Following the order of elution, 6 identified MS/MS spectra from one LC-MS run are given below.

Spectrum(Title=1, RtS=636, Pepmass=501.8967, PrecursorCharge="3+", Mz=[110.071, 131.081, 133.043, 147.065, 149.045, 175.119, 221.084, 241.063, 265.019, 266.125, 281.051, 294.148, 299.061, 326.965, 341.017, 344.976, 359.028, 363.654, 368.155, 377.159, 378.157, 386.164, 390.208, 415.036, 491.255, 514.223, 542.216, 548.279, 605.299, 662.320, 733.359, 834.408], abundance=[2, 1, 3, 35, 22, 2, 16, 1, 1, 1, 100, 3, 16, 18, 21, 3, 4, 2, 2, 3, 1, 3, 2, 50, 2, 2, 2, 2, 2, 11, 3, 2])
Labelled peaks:
| m/z | ion |
|---|---|
| 175.119 | y1 |
| 390.208 | y3 |
| 491.255 | y4 |
| 548.279 | y5 |
| 605.299 | y6 |
| 662.320 | y7 |
| 733.359 | y8 |
| 834.408 | y9 |
| 542.216 | b4 |
| 386.164 | b6 2+ |
| 294.148 | y6-H2O 2+ |
| 133.043 | a1 |
| 377.159 | a3 |
| 514.223 | a4 |
| 110.071 | Imm-H |
Candidate peptides:
1. C[Carbamidomethyl]PFHQTAGGGTTNR (probable, 90%)
Error: -0.1 ppm
Explained intensity: 13%

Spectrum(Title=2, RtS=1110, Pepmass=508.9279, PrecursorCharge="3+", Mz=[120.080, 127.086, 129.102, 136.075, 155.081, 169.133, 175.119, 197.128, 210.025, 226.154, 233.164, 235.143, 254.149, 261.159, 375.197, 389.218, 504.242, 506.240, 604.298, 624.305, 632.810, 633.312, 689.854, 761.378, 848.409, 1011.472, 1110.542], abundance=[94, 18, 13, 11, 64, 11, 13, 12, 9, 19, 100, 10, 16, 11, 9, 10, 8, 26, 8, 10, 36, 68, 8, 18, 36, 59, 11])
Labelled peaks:
| m/z | ion |
|---|---|
| 175.119 | y1 |
| 375.197 | y3 |
| 504.242 | y4 |
| 761.378 | y6 |
| 848.409 | y7 |
| 1011.472 | y8 |
| 506.240 | y8 2+ |
| 1110.542 | y9 |
| 604.298 | y10 2+ |
| 632.810 | y11 2+ |
| 261.159 | b2 |
| 233.164 | a2 |
| 127.086 | int(GP-CO) |
| 155.081 | int(GP) |
| 169.133 | int(PV-CO) |
| 197.128 | int(PV) |
| 254.149 | int(GPV) |
| 120.080 | Imm-F |
| 136.075 | Imm-Y |
Candidate peptides:
1. FIGPVYSKEEAER (secure, 99%)
Error: -0.1 ppm
Explained intensity: 79%

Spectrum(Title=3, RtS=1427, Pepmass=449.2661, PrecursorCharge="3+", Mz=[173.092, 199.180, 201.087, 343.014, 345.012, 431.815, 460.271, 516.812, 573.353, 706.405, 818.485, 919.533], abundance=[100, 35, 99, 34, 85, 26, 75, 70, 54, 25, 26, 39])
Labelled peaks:
| m/z | ion |
|---|---|
| 818.485 | y7 |
| 919.533 | y8 |
| 460.271 | y8 2+ |
| 516.812 | y9 2+ |
| 573.353 | y10 2+ |
| 201.087 | b2 |
| 173.092 | a2 |
Candidate peptides:
1. AELLTLARPYAK (probable, 90%)
Error: -0.0 ppm
Explained intensity: 69%

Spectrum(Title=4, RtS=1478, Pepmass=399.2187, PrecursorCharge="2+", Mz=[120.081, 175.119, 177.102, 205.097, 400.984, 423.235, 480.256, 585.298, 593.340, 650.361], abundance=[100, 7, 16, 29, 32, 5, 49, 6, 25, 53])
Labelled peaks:
| m/z | ion |
|---|---|
| 175.119 | y1 |
| 423.235 | y3 |
| 480.256 | y4 |
| 593.340 | y5 |
| 650.361 | y6 |
| 205.097 | b2 |
| 177.102 | a2 |
| 120.081 | Imm-F |
Candidate peptides:
1. FGLGTFR (secure, 99%)
Error: -0.4 ppm
Explained intensity: 88%

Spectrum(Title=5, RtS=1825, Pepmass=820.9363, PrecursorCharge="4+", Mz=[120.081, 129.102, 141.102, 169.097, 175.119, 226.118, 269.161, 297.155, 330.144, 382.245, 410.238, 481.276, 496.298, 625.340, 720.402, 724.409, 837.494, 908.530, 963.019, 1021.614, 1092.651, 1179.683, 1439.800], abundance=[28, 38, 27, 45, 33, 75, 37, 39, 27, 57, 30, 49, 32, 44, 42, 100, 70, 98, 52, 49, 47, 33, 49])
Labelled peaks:
| m/z | ion |
|---|---|
| 175.119 | y1 |
| 496.298 | y4 |
| 625.340 | y5 |
| 724.409 | y6 |
| 837.494 | y7 |
| 908.530 | y8 |
| 1021.614 | y9 |
| 1092.651 | y10 |
| 1179.683 | y11 |
| 1439.800 | y13 |
| 720.402 | y13 2+ |
| 226.118 | b3 |
| 297.155 | b4 |
| 410.238 | b5 |
| 481.276 | b6 |
| 269.161 | a4 |
| 382.245 | a5 |
| 141.102 | int(PA-CO) |
| 169.097 | int(PA) |
Candidate peptides:
1. AGPALAAGC[Carbamidomethyl]TM[Oxidation]VLKPASQTPYSALALVELAHR (probable, 90%)
Error: +1.6 ppm
Explained intensity: 87%

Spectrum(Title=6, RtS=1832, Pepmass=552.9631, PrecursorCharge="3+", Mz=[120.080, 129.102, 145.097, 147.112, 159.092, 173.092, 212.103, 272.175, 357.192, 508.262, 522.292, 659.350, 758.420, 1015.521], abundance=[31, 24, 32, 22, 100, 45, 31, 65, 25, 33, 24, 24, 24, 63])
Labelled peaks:
| m/z | ion |
|---|---|
| 147.112 | y1 |
| 522.292 | y4 |
| 659.350 | y5 |
| 758.420 | y6 |
| 1015.521 | y9 |
| 508.262 | y9 2+ |
| 173.092 | b2 |
| 129.102 | y1-H2O |
| 212.103 | b3-H2O |
| 145.097 | a2 |
| 357.192 | int(GLW) |
| 120.080 | Imm-F |
| 159.092 | Imm-W |
Candidate peptides:
1. ATGLWLGEAVHFVEK (probable, 90%)
Error: +0.2 ppm
Explained intensity: 88%

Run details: Metaproteomic analysis of biological traces recovered from historical garments to identify proteins from humans, microbes and other organisms. Thirteen textile samples were analysed. Sample conditions: material: biological traces on historical clothing; extract: SDS-PAGE single band, trypsin digest. Protease used: trypsin. Instrument = Orbitrap Astral.